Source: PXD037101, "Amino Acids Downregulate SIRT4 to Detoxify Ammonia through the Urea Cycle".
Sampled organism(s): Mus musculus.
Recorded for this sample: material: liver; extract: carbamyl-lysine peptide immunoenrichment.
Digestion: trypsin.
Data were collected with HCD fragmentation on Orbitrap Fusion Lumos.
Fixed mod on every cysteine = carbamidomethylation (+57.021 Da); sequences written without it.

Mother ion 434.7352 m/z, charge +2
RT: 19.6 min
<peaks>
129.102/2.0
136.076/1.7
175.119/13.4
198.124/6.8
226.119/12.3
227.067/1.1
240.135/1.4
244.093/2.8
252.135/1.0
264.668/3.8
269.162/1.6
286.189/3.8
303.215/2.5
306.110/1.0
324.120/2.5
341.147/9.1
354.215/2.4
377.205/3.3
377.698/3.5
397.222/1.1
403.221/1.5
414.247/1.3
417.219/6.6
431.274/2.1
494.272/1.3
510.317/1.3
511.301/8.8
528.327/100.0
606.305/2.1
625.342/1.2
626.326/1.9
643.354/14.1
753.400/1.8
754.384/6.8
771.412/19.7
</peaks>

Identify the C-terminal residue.
Arginine, symbol R.

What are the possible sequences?
PQDPQKR
Estimated probability: 0.99
Other contenders: none found

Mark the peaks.
175.119 [y_1], 198.124 [a_2], 226.119 [b_2], 244.093 [int(QD)], 264.668 [y_4^2], 286.189 [y_2-NH3], 303.215 [y_2], 324.120 [b_3-NH3], 341.147 [b_3], 354.215 [int(PQK)], 377.205 [y_6-H2O^2], 377.698 [y_6-NH3^2], 414.247 [y_3-NH3], 431.274 [y_3], 510.317 [y_4-H2O], 511.301 [y_4-NH3], 528.327 [y_4], 625.342 [y_5-H2O], 626.326 [y_5-NH3], 643.354 [y_5], 753.400 [y_6-H2O], 754.384 [y_6-NH3], 771.412 [y_6]

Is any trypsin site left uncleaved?
The sequence shows 1: after K6.

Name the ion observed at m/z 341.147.
The annotation at m/z 341.147 is b_3, which stands for the first 3 residues (PQD), charge 1+.

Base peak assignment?
Identity of m/z 528.327: y_4 - the last 4 residues (PQKR), charge 1+.